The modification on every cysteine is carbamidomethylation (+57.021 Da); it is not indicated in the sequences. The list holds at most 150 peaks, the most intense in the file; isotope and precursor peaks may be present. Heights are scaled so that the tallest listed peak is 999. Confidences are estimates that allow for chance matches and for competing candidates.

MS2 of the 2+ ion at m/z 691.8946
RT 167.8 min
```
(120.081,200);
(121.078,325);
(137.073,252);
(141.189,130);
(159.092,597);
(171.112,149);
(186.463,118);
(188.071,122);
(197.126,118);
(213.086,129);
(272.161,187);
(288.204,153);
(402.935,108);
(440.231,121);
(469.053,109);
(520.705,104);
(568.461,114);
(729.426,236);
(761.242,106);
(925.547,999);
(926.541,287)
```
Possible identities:
- GLTWPVAAIGELR, 0.90
Mods: none
Monoisotopic mass: 1381.7718 Da
Error: +2.1 ppm
Bond coverage: 5 of 12
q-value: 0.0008
Measured neutral mass: 1381.775 Da
Peak assignments: 288.20 is y2, 729.43 is y7, 925.55 is y9, 171.11 is b2, 272.16 is b3, 440.23 is b4-H2O, 159.09 is imm W

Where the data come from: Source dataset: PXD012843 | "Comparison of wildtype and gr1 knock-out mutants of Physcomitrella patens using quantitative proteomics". Source species: Physcomitrium patens. Digestion: trypsin. Fragmentation: HCD; instrument: Q Exactive.